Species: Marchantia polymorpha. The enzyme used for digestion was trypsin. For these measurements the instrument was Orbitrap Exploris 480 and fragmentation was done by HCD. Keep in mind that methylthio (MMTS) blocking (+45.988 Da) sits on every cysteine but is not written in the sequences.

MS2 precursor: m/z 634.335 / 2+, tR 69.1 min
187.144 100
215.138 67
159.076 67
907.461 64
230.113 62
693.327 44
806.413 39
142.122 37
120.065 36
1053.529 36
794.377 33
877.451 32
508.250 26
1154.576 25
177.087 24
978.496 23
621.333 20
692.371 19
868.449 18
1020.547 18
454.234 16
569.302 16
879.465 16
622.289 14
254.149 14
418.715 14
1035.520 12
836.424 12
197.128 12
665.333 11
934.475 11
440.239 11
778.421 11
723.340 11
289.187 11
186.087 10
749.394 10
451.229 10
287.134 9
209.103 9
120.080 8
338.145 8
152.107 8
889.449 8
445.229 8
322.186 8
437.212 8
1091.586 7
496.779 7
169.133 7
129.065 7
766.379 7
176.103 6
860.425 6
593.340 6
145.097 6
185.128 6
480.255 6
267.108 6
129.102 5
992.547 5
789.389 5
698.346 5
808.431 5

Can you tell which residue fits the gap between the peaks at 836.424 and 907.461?
The separation is 71.037, consistent with alanine (A) at residue mass 71.037.

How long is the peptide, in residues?
The peptide is 13 residues long.

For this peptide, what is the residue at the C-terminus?
Threonine, T.

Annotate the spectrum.
y1 +T at 120.065, y2 +G at 177.087, y6 at 569.302, y7 +E at 698.346, y9 +GL at 868.449, y11 +GQ at 1053.529, y12 +T at 1154.576, b2 +IT at 215.138, b8 at 836.424, b8++ at 418.715, b9 +A at 907.461, b9++ at 454.234, b10 +I at 1020.547, b11 +A at 1091.586, y2-H2O at 159.076, y3-H2O at 230.113, y10-H2O at 978.496, y11-H2O at 1035.520, b2-H2O at 197.128, b3-H2O at 254.149, b9-H2O at 889.449, b9-H2O++ at 445.229, a2 at 187.144, a8 at 808.431, a9 at 879.465, a10 at 992.547, int. AG at 129.065, int. AI at 185.128, int. GQ at 186.087, int. HA at 209.103, int. EH at 267.108, int. TGQ at 287.134, int. HAI at 322.186, int. EHA at 338.145, int. GLEH at 437.212, int. LEHA at 451.229

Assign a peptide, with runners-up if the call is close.
ITGQGLEHAIAGT, 99%

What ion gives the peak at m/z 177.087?
For m/z 177.087, the assignment is y2: the last 2 residues (GT), charge 1+.